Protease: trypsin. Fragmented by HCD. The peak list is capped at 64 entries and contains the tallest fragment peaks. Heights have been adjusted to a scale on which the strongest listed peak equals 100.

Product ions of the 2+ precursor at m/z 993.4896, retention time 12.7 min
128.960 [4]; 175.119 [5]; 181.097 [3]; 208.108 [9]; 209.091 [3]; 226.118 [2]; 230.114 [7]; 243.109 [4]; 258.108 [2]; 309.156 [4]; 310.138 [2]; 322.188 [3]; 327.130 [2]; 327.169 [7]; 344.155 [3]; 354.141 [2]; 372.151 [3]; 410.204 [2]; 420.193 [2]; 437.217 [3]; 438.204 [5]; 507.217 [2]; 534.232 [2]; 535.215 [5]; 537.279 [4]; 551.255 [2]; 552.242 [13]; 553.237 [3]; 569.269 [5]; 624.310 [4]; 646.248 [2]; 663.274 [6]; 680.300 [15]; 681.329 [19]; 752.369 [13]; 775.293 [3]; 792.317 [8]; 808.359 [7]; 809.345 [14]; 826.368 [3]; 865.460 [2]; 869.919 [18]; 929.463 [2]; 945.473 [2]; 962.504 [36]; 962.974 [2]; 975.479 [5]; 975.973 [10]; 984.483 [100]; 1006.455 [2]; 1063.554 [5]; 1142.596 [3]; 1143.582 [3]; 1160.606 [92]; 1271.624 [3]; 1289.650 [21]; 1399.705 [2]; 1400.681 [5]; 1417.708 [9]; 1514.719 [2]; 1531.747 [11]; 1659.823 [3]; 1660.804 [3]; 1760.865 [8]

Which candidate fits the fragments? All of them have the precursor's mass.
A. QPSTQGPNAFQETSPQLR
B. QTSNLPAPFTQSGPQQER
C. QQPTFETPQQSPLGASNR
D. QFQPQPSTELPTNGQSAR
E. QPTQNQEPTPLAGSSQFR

Option E.

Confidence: 99%
Assignments: 175.12 (y1), 208.11 (b2-H2O), 209.09 (b2-NH3), 226.12 (b2), 230.11 (internal-TQ), 243.11 (internal-QN), 258.11 (internal-QE), 309.16 (b3-H2O), 310.14 (b3-NH3), 322.19 (y2), 327.17 (b3), 344.16 (internal-TQN), 354.14 (internal-NQE-H2O), 372.15 (internal-NQE), 437.22 (b4-H2O), 438.20 (b4-NH3), 537.28 (y4), 551.26 (b5-H2O), 552.24 (b5-NH3), 569.27 (b5), 624.31 (y5), 680.30 (b6-NH3), 681.33 (y6), 752.37 (y7), 808.36 (b7-H2O), 809.35 (b7-NH3), 826.37 (b7), 865.46 (y8), 929.46 (y17^2+), 945.47 (y9-NH3), 962.50 (y9), 984.48 (precursor-H2O^2+), 1006.46 (b9-H2O), 1063.55 (y10), 1142.60 (y11-H2O), 1143.58 (y11-NH3), 1160.61 (y11), 1271.62 (y12-H2O), 1289.65 (y12), 1399.71 (y13-H2O), 1400.68 (y13-NH3), 1417.71 (y13), 1514.72 (y14-NH3), 1531.75 (y14), 1659.82 (y15), 1760.87 (y16)